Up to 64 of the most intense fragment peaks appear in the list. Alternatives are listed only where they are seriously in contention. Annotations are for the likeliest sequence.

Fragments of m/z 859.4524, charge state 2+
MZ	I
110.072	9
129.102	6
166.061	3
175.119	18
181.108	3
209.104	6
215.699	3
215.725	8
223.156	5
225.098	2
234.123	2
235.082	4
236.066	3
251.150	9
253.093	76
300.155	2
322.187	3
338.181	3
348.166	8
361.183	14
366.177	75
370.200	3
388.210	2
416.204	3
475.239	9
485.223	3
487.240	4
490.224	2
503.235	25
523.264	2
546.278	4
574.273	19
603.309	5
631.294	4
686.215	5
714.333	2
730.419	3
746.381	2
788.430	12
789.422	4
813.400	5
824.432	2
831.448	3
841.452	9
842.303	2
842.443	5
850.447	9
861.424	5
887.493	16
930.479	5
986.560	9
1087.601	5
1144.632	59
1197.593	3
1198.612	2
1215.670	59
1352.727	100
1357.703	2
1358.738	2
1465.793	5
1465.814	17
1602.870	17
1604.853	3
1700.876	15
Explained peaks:
175.119 → y1
361.183 → y3
490.224 → y4
603.309 → y5
788.430 → y7
887.493 → y8
986.560 → y9
1087.601 → y10
1144.632 → y11
1215.670 → y12
1352.727 → y13
1465.814 → y14
1602.870 → y15
253.093 → b2
366.177 → b3
503.235 → b4
574.273 → b5
631.294 → b6
930.479 → b9
235.082 → b2-H2O
348.166 → b3-H2O
485.223 → b4-H2O
714.333 → b7-H2O
813.400 → b8-H2O
225.098 → a2
338.181 → a3
475.239 → a4
546.278 → a5
850.447 → parent-H2O++
181.108 → internal-HA-CO
209.104 → internal-HA
223.156 → internal-HI-CO
251.150 → internal-HI
300.155 → internal-LEG
322.187 → internal-IHA
388.210 → internal-HIH
110.072 → H immonium
Candidates, best first:
1. DHIHAGTVVGKLEGER [99%]
Elemental formula: C73H120N24O24 | Monoisotopic mass: 1716.8907 Da | Precursor error: -0.3 ppm | Share of listed intensity explained: 85% | Cleavages seen: 13 of 15 | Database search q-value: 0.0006 | Cleavage: one end was not made by the enzyme | Order not shown by the fragments: G10-K11, G14-E15

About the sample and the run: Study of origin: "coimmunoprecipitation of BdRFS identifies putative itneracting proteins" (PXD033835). The biological material was derived from Brachypodium distachyon. Sample conditions: material: leaf; health: healthy; extract: co-immunoprecipitation eluate, in-gel trypsin digest. For digestion, trypsin was used. The mass spectrometer used for acquisition was Q Exactive HF. Fragments with a clear isotope pattern were recalculated as singly charged ions.